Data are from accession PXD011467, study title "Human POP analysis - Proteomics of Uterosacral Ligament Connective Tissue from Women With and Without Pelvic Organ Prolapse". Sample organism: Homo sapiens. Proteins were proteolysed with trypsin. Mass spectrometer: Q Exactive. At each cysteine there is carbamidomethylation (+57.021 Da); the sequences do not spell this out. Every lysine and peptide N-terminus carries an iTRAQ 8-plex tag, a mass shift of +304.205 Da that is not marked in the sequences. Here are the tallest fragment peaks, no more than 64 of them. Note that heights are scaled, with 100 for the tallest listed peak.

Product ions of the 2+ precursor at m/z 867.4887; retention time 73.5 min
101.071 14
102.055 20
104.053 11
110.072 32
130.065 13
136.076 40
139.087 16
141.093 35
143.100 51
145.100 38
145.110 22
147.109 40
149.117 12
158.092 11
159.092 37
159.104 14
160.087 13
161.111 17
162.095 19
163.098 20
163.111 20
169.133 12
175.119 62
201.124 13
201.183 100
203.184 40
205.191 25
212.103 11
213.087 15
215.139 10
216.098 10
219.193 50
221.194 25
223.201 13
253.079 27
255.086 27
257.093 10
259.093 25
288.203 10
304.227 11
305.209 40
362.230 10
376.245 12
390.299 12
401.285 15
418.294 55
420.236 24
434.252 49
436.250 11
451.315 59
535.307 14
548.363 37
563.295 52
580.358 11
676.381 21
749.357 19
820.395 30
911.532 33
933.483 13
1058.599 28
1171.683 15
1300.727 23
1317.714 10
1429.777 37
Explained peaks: imm Q = 101.07; imm E = 102.06; y1-NH3 = 158.09; y1 = 175.12; y2 = 288.20; y3 = 401.29; b1 = 434.25; a2 = 535.31; b2 = 563.30; b3 = 676.38; y8 = 911.53; y9 = 1058.60; y10 = 1171.68; y11 = 1300.73
Putative peptide: EEIFGPVQEILR
Certainty: very strong, 99%
Could also be: nothing close
PTMs: only the fixed ones
Molecular formula: C72[13C]7H128N19[15N]O23
Calculated mass: 1732.9666 Da
Mass error: -2.2 ppm
Intensity explained: 23%
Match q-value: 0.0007
Protein match: Retinal dehydrogenase 2 (ALDH1A2, O94788)
Protein positions: 416-427